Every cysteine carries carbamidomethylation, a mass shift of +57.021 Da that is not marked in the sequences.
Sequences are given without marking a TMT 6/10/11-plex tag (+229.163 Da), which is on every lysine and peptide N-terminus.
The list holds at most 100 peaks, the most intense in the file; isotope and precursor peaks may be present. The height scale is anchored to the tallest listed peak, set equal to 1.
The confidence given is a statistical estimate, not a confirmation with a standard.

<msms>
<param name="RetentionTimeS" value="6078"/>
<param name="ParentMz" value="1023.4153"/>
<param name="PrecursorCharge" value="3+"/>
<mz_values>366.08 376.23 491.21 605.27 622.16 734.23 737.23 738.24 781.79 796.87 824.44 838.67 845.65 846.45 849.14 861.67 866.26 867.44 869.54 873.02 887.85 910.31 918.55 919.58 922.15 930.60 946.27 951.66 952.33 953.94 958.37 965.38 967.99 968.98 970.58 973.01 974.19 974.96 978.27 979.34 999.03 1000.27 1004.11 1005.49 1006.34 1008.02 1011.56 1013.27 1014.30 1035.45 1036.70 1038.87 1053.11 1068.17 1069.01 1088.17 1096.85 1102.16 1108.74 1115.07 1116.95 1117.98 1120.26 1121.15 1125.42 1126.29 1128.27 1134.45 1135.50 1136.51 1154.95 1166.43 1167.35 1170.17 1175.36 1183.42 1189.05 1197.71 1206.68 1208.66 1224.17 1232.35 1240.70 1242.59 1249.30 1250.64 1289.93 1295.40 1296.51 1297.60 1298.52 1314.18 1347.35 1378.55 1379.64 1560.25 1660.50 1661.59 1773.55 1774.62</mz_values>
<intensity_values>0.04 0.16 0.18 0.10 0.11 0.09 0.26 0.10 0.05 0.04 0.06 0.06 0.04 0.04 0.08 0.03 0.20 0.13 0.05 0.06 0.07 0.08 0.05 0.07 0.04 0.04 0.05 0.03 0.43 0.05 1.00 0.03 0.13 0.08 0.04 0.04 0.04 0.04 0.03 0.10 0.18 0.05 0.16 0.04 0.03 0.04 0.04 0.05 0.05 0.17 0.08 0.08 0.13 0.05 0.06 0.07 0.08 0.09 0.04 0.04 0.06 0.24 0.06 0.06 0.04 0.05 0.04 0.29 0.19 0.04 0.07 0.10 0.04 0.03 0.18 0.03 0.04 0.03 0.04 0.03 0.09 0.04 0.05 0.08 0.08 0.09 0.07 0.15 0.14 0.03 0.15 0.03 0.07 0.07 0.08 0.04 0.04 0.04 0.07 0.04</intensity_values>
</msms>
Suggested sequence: EFVEDGEVDES[Phospho]DIS[Phospho]DFEDMDK
Conf.: 0.99
Modifications: phosphorylation on S11 and phosphorylation on S14
Chemical formula: C118[13C]8H190N24[15N]2O56P2S
Mass error: +0.5 ppm
Matched intensity: 40%
Bond coverage: 13 of 20
Protein match: Protein MAK16 homolog (MAK16, Q9BXY0)
Location: 219-239
Neutral mass: 3067.224 Da
Interpreted peaks: 376.23 = y1; 491.21 = y2; 622.16 = y3; 737.23 = y4; 866.26 = y5; 1295.40 = y8; 845.65 = y11++; 910.31 = y12++; 967.99 = y13++; 1232.35 = y18++; 605.27 = b3; 734.23 = b4; 1035.45 = b7; 1134.45 = b8; 1378.55 = b10; 1660.50 = b12; 1773.55 = b13; 1102.16 = b16++; 1166.43 = b17++; 1224.17 = b18++; 796.87 = y11-H3PO4++; 1183.42 = y18-H3PO4++; 781.79 = b12-H3PO4++; 979.34 = b15-H3PO4++; 1053.11 = b16-H3PO4++; 1175.36 = b18-H3PO4++; 738.24 = y4 isotope; 867.44 = y5 isotope; 1135.50 = b8 isotope; 1296.51 = y8 isotope; 1661.59 = b12 isotope; 1774.62 = b13 isotope

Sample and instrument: The biological source of the sample is Homo sapiens. The sample was digested using trypsin. Run on Orbitrap Fusion Lumos, fragmented with CID. MS2 resolution: low (0.5 m/z tolerance).